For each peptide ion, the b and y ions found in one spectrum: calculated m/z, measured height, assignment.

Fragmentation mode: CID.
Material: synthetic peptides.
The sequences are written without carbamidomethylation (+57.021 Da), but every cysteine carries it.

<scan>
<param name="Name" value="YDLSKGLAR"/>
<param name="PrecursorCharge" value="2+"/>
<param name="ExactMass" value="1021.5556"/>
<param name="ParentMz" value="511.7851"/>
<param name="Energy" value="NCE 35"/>
<mzs>372.740 416.262 631.389 430.253 544.357 279.098 744.473 479.214 316.198 392.182 272.682 175.119 359.240 246.156 859.500 848.451 607.309 664.330 777.414 304.158</mzs>
<intensities>1.00 0.90 0.73 0.41 0.40 0.28 0.28 0.12 0.11 0.11 0.09 0.08 0.06 0.05 0.05 0.04 0.03 0.02 0.02 0.01</intensities>
<assignment>"y7++" "y4+" "y6+" "y8++" "y5+" "b2+" "y7+" "b4+" "y6++" "b3+" "y5++" "y1+" "y3+" "y2+" "y8+" "b8+" "b5+" "b6+" "b7+" "b5++"</assignment>
</scan>

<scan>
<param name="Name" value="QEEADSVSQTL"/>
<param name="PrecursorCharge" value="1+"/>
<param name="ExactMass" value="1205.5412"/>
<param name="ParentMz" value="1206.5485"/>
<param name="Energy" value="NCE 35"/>
<mzs>1075.454 759.316 974.406 573.215 660.247 846.348 949.447 634.341 820.405 448.240 387.151 749.368 458.188 547.309</mzs>
<intensities>1.00 0.87 0.71 0.25 0.24 0.22 0.20 0.15 0.13 0.11 0.07 0.07 0.05 0.05</intensities>
<assignment>"b10+" "b7+" "b9+" "b5+" "b6+" "b8+" "y9+" "y6+" "y8+" "y4+" "b3+" "y7+" "b4+" "y5+"</assignment>
</scan>

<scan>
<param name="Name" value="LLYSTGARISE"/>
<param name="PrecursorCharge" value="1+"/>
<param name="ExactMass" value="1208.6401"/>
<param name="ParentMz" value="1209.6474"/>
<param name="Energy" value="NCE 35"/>
<mzs>862.478 1062.594 983.479 820.416 975.562 733.384 632.336 1096.563 575.315 706.377 504.278 477.271 635.340 390.239 578.318</mzs>
<intensities>1.00 0.72 0.26 0.25 0.18 0.15 0.14 0.09 0.07 0.05 0.04 0.03 0.03 0.02 0.02</intensities>
<assignment>"b8+" "b10+" "y9+" "y8+" "b9+" "y7+" "y6+" "y10+" "y5+" "b7+" "y4+" "b4+" "b6+" "b3+" "b5+"</assignment>
</scan>

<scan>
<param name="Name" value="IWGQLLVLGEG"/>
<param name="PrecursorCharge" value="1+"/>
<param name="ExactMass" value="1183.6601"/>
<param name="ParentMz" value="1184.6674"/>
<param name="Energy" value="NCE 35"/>
<mzs>1109.635 810.487 923.571 980.593 711.419 598.335 885.504 1071.583 587.340 700.424</mzs>
<intensities>1.00 0.70 0.68 0.29 0.18 0.06 0.05 0.03 0.02 0.02</intensities>
<assignment>"b10+" "b7+" "b8+" "b9+" "b6+" "b5+" "y9+" "y10+" "y6+" "y7+"</assignment>
</scan>